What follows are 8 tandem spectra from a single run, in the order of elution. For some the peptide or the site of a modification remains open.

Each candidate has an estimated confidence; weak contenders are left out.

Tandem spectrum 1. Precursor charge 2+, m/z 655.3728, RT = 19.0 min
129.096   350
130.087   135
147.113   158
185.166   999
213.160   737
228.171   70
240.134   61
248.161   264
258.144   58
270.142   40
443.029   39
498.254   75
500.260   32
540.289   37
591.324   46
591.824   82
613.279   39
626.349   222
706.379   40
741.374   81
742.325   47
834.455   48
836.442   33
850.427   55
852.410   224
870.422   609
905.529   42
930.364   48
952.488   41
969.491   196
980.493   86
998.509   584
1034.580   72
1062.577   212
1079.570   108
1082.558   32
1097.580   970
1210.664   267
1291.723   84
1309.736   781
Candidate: VLVKEDKVETK + a sodium ion in place of a proton (+21.982 Da) (site open)
Confidence: 90%
Explained peaks:
  130.087 y1-NH3
  147.113 y1
  185.166 a2
  213.160 b2
  228.171 VK internal
  240.134 KE-H2O internal
  248.161 y2
  258.144 KE internal
  540.289 y9-H2O^2
  706.379 b6
  741.374 y6
  834.455 b7
  852.410 y7-H2O
  870.422 y7
  980.493 y8-H2O
  998.509 y8
  1034.580 a9
  1062.577 b9
  1079.570 y9-H2O
  1097.580 y9
  1210.664 y10
  1309.736 prec

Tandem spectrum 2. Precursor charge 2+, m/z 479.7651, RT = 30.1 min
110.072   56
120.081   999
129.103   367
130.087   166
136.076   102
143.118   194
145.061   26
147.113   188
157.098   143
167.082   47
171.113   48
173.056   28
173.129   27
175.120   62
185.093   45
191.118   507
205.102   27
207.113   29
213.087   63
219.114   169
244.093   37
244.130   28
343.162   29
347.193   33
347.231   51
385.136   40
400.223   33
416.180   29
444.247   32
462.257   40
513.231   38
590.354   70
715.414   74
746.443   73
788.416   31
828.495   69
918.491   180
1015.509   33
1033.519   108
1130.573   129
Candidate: GLDGAVVAEK
Confidence: 60%
Explained peaks:
  129.103 y1-H2O
  130.087 y1-NH3
  143.118 a2
  147.113 y1
  171.113 b2
  343.162 b4
  347.193 y3
  788.416 y8

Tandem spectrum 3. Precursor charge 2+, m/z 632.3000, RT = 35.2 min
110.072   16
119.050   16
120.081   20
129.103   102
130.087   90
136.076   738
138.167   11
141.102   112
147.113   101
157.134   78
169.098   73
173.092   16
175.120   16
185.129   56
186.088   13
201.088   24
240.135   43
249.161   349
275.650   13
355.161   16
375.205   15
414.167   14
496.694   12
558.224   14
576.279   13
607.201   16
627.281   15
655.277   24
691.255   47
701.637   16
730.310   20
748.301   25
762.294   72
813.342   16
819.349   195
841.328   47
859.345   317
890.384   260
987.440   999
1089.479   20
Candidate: YLPAAYTEGEK, carrying a sodium ion in place of a proton (+21.982 Da) at an undetermined site
Confidence: 90%
Explained peaks:
  129.103 y1-H2O
  130.087 y1-NH3
  136.076 imm Y
  141.102 PA-CO internal
  147.113 y1
  169.098 PA internal
  240.135 PAA internal
  249.161 a2
  355.161 y3
  730.310 y6-H2O
  748.301 y6
  819.349 y7
  890.384 y8
  987.440 y9

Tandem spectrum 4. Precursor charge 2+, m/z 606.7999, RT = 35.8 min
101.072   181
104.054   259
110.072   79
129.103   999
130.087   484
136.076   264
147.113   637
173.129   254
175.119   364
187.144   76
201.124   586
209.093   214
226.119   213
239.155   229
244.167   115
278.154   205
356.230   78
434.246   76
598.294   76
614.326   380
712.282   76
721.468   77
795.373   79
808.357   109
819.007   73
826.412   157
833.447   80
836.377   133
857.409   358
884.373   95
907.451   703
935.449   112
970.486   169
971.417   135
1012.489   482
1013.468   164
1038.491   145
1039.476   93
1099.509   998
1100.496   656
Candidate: ISGELQEGVMK, carrying a sodium ion in place of a proton (+21.982 Da) at an undetermined site
Confidence: 90%
Explained peaks:
  101.072 imm Q
  104.054 imm M
  129.103 y1-H2O
  130.087 y1-NH3
  147.113 y1
  173.129 a2
  201.124 b2
  278.154 y2
  434.246 y4
  598.294 prec-NH3^2
  826.412 y7
  836.377 b8
  907.451 a9
  935.449 b9
  1012.489 y9
  1099.509 y10

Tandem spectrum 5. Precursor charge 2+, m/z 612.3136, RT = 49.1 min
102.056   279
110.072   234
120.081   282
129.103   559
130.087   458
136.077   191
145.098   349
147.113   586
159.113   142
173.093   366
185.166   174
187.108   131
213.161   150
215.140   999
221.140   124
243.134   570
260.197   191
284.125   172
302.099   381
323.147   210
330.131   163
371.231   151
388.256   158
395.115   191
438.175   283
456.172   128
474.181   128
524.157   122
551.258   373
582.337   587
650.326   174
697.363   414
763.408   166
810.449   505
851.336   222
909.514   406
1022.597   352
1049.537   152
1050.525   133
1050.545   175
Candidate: SSPEEVAELIK + a sodium ion in place of a proton (+21.982 Da) (site open)
Confidence: 40%
Explained peaks:
  102.056 imm E
  129.103 y1-H2O
  130.087 y1-NH3
  147.113 y1
  260.197 y2
  851.336 b8
  1049.537 y9
  1050.545 y9 iso1

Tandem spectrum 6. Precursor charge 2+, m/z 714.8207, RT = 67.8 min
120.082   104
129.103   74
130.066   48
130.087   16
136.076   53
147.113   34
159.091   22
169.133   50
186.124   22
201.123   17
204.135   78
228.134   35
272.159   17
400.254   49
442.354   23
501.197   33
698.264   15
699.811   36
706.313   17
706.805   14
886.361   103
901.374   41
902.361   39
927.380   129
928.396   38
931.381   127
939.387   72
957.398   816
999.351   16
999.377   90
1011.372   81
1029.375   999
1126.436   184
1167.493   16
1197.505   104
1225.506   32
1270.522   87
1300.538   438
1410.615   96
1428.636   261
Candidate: GGLFMSPWDPVGK with a calcium ion in place of two protons (+37.947 Da) (unlocalised)
Confidence: 25%
Explained peaks:
  120.082 imm F
  129.103 y1-H2O
  130.087 y1-NH3
  147.113 y1
  159.091 imm W
  186.124 y2-H2O
  204.135 y2
  228.134 b3
  400.254 y4
  706.313 prec-NH3^2
  1011.372 b9-H2O
  1029.375 b9
  1126.436 b10
  1197.505 a11
  1225.506 b11
  1428.636 prec

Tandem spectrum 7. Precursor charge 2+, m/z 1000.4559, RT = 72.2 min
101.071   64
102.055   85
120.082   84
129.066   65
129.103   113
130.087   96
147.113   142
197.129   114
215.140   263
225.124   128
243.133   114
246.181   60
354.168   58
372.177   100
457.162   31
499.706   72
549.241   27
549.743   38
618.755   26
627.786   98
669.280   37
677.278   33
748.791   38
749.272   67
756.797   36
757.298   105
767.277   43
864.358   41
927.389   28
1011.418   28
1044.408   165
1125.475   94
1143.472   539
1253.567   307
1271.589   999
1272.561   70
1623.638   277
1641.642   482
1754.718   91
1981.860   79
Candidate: EIELEDPFENMGAQLVK plus a calcium ion in place of two protons (+37.947 Da), site not determined
Confidence: 40%
Explained peaks:
  101.071 imm Q
  102.055 a1
  120.082 imm F
  129.103 y1-H2O
  130.087 y1-NH3
  147.113 y1
  215.140 a2
  225.124 b2-H2O
  243.133 b2
  246.181 y2
  354.168 b3-H2O
  372.177 b3
  749.272 b6-H2O
  767.277 b6
  1623.638 b14-H2O
  1641.642 b14
  1754.718 b15

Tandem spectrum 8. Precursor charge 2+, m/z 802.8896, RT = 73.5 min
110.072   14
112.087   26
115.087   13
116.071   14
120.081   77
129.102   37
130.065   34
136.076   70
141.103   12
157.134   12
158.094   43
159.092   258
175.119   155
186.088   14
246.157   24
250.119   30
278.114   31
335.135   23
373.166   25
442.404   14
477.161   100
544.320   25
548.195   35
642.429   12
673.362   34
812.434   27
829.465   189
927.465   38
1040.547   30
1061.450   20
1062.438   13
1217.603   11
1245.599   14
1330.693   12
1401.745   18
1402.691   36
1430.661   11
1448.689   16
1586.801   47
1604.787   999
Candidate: C(+39.99)FWALDRELANAR
Confidence: 70%
Explained peaks:
  112.087 imm R-NH3
  120.081 imm F
  158.094 y1-NH3
  159.092 imm W
  175.119 y1
  186.088 AN internal
  246.157 y2
  477.161 b3
  544.320 y5
  548.195 b4
  673.362 y6
  812.434 y7-NH3
  829.465 y7
  927.465 y8-NH3
  1040.547 y9-NH3
  1061.450 b8
  1430.661 b12

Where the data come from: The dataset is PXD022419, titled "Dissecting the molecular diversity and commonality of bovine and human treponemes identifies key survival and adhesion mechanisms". Conditions of this sample: material: cell pellet. Proteins were proteolysed with trypsin. Measurements were performed with Q Exactive as the instrument.